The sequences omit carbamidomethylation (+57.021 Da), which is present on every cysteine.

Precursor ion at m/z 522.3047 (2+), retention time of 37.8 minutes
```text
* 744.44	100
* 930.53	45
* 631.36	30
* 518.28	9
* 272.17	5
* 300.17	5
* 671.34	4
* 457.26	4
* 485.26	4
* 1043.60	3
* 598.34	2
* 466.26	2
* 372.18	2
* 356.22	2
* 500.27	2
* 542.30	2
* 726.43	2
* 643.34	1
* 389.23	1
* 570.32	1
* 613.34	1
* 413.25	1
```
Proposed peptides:
1) IWLLEELK [very high]
Chemical formula: C51H82N10O13 | Monoisotopic mass: 1042.6063 Da | Error: -10.9 ppm | Explained intensity: 93% | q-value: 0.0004 | Source protein: glutathione transferase (PDIGIT_LOCUS9699, A0A9W4UIH4) | Precursor neutral mass: 1042.595 Da | Peptide ends: one end was not made by the enzyme
Interpreted peaks:
272.17  a2
300.17  b2
356.22  int. LLE
389.23  y3
413.25  b3
457.26  y7-NH3^2
485.26  int. LLEE
500.27  y4-H2O
518.28  y4
613.34  y5-H2O
631.36  y5
726.43  y6-H2O
744.44  y6
930.53  y7
1043.60  parent

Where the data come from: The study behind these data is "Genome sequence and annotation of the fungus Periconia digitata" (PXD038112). Species: Periconia digitata. The sample: strain: Y3 (CNCM I-4278); material: mycelium. Digest: trypsin. Instrument used: timsTOF Pro.